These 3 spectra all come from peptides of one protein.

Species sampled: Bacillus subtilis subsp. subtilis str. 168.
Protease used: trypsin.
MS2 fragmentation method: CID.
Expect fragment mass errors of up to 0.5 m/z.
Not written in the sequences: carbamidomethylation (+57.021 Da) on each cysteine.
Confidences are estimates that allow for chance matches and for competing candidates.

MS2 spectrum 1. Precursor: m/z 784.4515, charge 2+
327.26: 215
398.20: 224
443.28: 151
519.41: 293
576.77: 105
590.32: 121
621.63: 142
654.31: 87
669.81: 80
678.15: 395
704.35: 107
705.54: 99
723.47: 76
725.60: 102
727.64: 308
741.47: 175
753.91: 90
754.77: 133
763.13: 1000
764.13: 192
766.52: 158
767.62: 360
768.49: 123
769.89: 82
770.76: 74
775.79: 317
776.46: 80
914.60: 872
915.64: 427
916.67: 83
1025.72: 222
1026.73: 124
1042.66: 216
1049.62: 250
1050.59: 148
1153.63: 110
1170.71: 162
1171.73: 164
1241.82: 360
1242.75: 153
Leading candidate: (carb)-AVIAQQPINAPFKK
Probability correct: 85%
Could also be: another sequence or form (confidence 15%)
Identified fragments:
327.26	b3
398.20	b4
519.41	y4
590.32	y5
621.63	y11²⁺
654.31	b6
678.15	y12²⁺
704.35	y6
723.47	a7
727.64	y13²⁺
775.79	precursor-H2O²⁺
914.60	y8
915.64	y8 isotope
1025.72	y9-NH3
1026.73	y9-NH3 isotope
1042.66	y9
1049.62	b10
1050.59	b10 isotope
1153.63	y10-NH3
1170.71	y10
1241.82	y11
1242.75	y11 isotope

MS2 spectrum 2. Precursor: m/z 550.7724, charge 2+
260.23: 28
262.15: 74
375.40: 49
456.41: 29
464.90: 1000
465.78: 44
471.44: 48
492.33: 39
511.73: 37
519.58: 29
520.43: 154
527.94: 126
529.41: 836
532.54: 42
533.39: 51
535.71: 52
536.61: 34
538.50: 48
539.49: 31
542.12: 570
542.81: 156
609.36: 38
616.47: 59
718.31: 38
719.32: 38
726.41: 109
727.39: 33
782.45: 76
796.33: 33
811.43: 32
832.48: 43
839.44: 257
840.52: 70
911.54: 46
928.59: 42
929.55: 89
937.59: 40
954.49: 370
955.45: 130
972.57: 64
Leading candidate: (carb)-EYRAYLDK
Probability correct: 85%
Could also be: another sequence or form (confidence 15%)
Identified fragments:
262.15	y2
375.40	y3
464.90	y7²⁺
492.33	b3
520.43	y4-H2O
538.50	y4
542.12	precursor-H2O²⁺
609.36	y5
726.41	b5
727.39	b5 isotope
839.44	b6
840.52	b6 isotope
911.54	y7-NH3
928.59	y7
954.49	b7
955.45	b7 isotope

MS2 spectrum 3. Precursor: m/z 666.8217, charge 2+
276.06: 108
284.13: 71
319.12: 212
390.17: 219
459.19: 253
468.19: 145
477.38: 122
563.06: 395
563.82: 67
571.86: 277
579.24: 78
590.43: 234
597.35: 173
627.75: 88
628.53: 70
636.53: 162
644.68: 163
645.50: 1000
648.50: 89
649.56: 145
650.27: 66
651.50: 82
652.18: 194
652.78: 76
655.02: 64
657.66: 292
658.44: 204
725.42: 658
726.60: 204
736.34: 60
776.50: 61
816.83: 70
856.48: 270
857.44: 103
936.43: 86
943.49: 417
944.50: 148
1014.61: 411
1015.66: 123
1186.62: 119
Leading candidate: (carb)-FQASMGAEAIHK
Probability correct: 85%
Could also be: another sequence or form (confidence 15%)
Identified fragments:
284.13	y2
319.12	b2
390.17	b3
459.19	b4-H2O
468.19	y4
477.38	b4
563.06	y11-H2O²⁺
571.86	y11²⁺
579.24	y5-H2O
597.35	y5
650.27	y6-H2O
657.66	precursor-H2O²⁺
725.42	y7
726.60	y7 isotope
736.34	b7
856.48	y8
857.44	y8 isotope
936.43	b9
943.49	y9
944.50	y9 isotope
1014.61	y10
1015.66	y10 isotope
1186.62	b11

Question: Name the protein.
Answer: DNA-directed RNA polymerase subunit beta' (rpoC, P37871).

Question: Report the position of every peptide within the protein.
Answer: EYRAYLDK (154-161), FQASMGAEAIHK (166-177), AVIAQQPINAPFKK (604-617).

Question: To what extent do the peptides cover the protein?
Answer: A total of 34 of 1199 residues (3%).